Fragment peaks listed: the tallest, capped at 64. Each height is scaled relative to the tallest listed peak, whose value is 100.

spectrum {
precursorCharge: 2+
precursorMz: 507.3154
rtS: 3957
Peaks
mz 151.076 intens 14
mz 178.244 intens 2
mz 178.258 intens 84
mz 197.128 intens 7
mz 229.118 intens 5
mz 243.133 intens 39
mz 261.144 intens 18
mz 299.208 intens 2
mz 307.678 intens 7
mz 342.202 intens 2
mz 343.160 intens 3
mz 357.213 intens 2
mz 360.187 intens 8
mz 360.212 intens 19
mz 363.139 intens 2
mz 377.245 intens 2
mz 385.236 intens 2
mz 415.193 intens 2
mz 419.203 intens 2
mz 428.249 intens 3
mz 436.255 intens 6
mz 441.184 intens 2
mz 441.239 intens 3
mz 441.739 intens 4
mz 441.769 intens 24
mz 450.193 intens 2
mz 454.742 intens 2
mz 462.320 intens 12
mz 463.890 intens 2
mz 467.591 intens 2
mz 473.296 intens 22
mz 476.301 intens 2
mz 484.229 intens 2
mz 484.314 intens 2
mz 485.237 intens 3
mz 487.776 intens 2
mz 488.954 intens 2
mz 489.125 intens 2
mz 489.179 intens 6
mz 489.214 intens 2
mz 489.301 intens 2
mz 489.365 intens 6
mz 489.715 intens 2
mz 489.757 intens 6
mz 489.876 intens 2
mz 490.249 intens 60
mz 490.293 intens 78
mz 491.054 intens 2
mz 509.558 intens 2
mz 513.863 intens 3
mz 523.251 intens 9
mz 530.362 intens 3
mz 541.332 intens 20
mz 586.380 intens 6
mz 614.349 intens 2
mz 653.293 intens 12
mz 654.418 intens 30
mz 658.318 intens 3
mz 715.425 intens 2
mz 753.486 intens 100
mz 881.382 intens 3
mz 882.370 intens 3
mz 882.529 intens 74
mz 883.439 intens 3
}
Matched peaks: 753.49: b7 | 882.53: b8 | 243.13: y2-18 | 654.42: b6 | 441.77: b8(2+) | 473.30: y4 | 541.33: b5 | 360.21: y3 | 261.14: y2 | 586.38: y5 | 229.12: internal VE | 428.25: b4 | 715.43: y6 | 299.21: b3 | 342.20: y3-18 | 377.25: b7(2+)
Assignment: KAVELLVEL
P(correct): 0.99
Mods: none | Calculated mass: 1012.6168 Da | Precursor mass error: -0.6 ppm | Intensity explained: 48% | Bond coverage: 6 of 8 | From protein: V-type proton ATPase subunit D (ATP6V1D, Q9Y5K8) | Protein positions: 140-148 | Protein's organism: Homo sapiens | Measured neutral mass: 1012.616 Da

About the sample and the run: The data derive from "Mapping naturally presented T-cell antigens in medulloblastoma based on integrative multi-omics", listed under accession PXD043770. Species: Homo sapiens. Sample details: material: brain tumor tissue; clinical group: medulloblastoma; extract: HLA class I immunoprecipitation (W6/32). Digestion protocol: none (no protease). Note that the data were acquired on Orbitrap Fusion Lumos with CID fragmentation.